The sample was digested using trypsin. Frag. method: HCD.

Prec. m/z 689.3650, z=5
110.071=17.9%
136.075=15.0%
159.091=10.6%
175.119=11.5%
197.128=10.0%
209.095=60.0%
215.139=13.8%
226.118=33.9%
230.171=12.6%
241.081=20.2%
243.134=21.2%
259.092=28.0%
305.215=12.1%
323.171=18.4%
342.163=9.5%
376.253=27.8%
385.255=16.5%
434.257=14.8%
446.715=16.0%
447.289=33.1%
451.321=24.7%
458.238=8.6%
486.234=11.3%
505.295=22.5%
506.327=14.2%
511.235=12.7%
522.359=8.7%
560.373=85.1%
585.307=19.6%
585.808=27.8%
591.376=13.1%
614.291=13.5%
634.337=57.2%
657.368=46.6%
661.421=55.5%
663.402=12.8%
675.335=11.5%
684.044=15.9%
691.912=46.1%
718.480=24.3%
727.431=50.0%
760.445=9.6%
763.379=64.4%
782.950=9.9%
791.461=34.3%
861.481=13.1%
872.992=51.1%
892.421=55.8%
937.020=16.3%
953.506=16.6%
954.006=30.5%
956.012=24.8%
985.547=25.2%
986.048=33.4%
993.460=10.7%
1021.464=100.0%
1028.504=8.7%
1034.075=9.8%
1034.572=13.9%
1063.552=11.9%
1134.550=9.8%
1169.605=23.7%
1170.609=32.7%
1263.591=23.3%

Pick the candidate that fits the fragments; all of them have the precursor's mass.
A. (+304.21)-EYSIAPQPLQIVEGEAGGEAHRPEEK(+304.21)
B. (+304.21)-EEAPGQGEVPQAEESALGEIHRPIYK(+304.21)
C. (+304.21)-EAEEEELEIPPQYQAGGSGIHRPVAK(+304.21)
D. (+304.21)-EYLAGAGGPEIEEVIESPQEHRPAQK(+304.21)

Choice C, (+304.21)-EAEEEELEIPPQYQAGGSGIHRPVAK(+304.21). Match counts for b and y ions: 2 for A, 3 for B, 22 for C and 2 for D.

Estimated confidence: 99%
Assigned peaks:
| m/z | ion |
|---|---|
| 110.071 | H immonium |
| 136.075 | Y immonium |
| 197.128 | internal PV |
| 215.139 | internal EL-CO |
| 226.118 | internal PQ |
| 241.081 | internal EE-H2O |
| 243.134 | internal EL |
| 259.092 | internal EE |
| 305.215 | cleaved tag |
| 323.171 | internal PPQ |
| 434.257 | b1 |
| 451.321 | y1 |
| 486.234 | internal PPQY |
| 505.295 | b2 |
| 506.327 | y6²⁺ |
| 522.359 | y2 |
| 591.376 | y8²⁺ |
| 614.291 | internal PPQYQ |
| 634.337 | b3 |
| 657.368 | y16³⁺ |
| 663.402 | y10²⁺ |
| 691.912 | y11²⁺ |
| 718.480 | y4 |
| 727.431 | y12²⁺ |
| 763.379 | b4 |
| 782.950 | y13-NH3²⁺ |
| 791.461 | y13²⁺ |
| 872.992 | y14²⁺ |
| 892.421 | b5 |
| 937.020 | y15²⁺ |
| 985.547 | y16²⁺ |
| 986.048 | y16²⁺+i |
| 1021.464 | b6 |
| 1034.075 | y17²⁺ |
| 1034.572 | y17²⁺+i |
| 1134.550 | b7 |
| 1263.591 | b8 |